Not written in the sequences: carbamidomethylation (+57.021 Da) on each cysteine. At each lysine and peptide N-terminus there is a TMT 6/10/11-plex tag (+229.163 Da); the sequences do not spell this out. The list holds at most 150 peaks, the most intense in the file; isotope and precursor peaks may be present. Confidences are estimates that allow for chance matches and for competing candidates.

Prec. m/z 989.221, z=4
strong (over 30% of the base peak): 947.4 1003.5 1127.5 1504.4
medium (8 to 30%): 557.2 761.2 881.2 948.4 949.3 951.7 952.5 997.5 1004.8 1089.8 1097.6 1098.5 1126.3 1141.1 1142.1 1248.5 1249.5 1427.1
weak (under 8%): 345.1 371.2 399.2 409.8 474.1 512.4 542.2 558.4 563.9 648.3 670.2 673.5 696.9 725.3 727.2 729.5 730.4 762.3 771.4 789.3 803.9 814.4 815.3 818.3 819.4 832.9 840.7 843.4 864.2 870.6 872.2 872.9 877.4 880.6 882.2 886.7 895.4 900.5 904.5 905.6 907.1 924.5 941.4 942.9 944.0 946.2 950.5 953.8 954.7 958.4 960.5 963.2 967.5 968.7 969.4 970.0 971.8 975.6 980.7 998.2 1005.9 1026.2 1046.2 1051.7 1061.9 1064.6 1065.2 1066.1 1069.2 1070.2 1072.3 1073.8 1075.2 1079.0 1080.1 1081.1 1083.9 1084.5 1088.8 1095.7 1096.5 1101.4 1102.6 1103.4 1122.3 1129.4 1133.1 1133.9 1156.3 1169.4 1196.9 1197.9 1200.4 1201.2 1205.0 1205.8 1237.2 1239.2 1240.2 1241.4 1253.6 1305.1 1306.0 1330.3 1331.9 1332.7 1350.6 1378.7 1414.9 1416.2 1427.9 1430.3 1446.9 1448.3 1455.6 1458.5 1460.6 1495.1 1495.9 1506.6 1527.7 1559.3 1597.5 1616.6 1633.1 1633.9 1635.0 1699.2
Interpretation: EECIGEPGPFLSQSGSLEETEGHQPEETIPDVAR
Estimated confidence: 99%
Runners-up: none found
Modifications: only the fixed ones
Calculated monoisotopic mass: 3952.8476 Da
Intensity explained: 49%
Cleavages seen: 15 of 33
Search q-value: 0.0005
Source protein: A-kinase anchor protein SPHKAP (Sphkap, Q6NSW3)
Residues: 1424-1457
Organism: Mus musculus
Neutral mass: 3952.855 Da
Order not shown by the fragments: E1-C3, P9-F10, S16-Q24, P25-E27, T28-I29, P30-R34
Peak annotations: 1003.5 (y28^3), 947.4 (b6), 1504.4 (y28^2), 1248.5 (y23^2), 948.4 (b6 M+1), 1097.6 (y20^2), 557.2 (y5), 1141.1 (y21^2), 761.2 (b4), 1427.1 (y26^2), 951.7 (y26^3), 1126.3 (y10), 1455.6 (y27^2), 1069.2 (y19^2), 1305.1 (y24^2), 1101.4 (b8), 558.4 (y5 M+1), 818.3 (b5), 1205.0 (y22^2), 762.3 (b4 M+1), 1458.5 (b11), 648.3 (b3), 771.4 (y7), 819.4 (b5 M+1)

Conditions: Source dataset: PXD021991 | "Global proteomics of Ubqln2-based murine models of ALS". Species in the dataset: Homo sapiens and Mus musculus. The sample: material: hippocampus; tmt channels: Ubqln2 knockout and wild type littermates mixed; method: TMT10-plex SPS-MS3, Orbitrap Fusion; fraction: 4. The protease used was trypsin. Dissociation method: CID. The fragment scans are low resolution (about ±0.5 m/z).